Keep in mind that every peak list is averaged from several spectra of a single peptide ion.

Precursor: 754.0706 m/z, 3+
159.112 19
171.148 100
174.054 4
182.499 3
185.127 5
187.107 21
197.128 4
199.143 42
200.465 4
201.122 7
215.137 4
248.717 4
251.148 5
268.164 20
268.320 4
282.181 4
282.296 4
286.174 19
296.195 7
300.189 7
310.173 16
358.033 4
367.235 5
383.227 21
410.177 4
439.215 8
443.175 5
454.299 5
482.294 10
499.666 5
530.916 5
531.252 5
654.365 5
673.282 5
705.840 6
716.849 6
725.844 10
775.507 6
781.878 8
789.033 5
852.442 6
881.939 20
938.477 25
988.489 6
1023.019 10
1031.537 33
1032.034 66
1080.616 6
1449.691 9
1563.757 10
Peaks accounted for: 159.112 [VS-CO internal], 171.148 [a2+], 187.107 [VS internal], 197.128 [LT-H2O internal], 199.143 [b2+], 201.122 [TV internal], 215.137 [LT internal], 251.148 [LH internal], 268.164 [b3-H2O+], 282.181 [SVL-H2O internal], 286.174 [b3+], 300.189 [SVL internal], 310.173 [y2+], 367.235 [b4-H2O+], 439.215 [y3+], 781.878 [y12++], 881.939 [y14++], 938.477 [y15++], 1023.019 [y17-NH3++], 1031.537 [y17++], 1032.034 [y17++ isotope]
Match: VVSVLTVLHQDW(ox)LNGK(ox)EYK [low, 55%]; or VVSVLTVLH(ox)QDWLNGK(ox)EYK [very low, 30%]

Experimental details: The peptide ions were fragmented by HCD.